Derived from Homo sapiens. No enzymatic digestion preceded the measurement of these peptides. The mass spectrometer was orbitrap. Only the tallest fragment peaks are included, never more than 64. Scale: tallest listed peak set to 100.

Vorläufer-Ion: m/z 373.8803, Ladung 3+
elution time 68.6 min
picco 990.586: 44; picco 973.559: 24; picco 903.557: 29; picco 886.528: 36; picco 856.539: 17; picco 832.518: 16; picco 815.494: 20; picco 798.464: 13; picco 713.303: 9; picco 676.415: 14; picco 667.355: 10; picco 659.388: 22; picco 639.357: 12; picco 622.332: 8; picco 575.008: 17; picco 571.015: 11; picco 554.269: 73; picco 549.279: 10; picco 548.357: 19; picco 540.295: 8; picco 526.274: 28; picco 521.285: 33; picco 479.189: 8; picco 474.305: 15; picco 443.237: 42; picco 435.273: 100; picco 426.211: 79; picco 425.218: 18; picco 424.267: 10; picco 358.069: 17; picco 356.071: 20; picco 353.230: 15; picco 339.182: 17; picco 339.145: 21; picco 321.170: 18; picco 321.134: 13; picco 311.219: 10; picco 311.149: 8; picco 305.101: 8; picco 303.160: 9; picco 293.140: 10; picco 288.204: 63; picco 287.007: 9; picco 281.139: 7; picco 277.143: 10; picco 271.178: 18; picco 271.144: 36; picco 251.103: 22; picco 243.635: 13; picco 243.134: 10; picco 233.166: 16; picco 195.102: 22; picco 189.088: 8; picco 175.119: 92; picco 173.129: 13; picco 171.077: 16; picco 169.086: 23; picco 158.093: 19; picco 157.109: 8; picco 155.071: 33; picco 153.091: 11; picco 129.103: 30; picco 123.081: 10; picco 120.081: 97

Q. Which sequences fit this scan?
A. ESARQLFLR [99%]

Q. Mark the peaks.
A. y3 = 435.273, imm(F) = 120.081, y1 = 175.119, b4-H2O = 426.211, b5-H2O = 554.269, y2 = 288.204, y8 = 990.586, int SARQ = 443.237, y7-NH3 = 886.528, y7 = 903.557, y8-NH3 = 973.559, y5-NH3 = 659.388, y6-NH3 = 815.494, y1-NH3 = 158.093, y4 = 548.357, y2-NH3 = 271.178, y6 = 832.518, y5 = 676.415, b6-H2O = 667.355, y1-H2O = 157.109, a2 = 189.088

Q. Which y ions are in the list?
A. y1, y2, y3, y4, y5, y6, y7 and y8.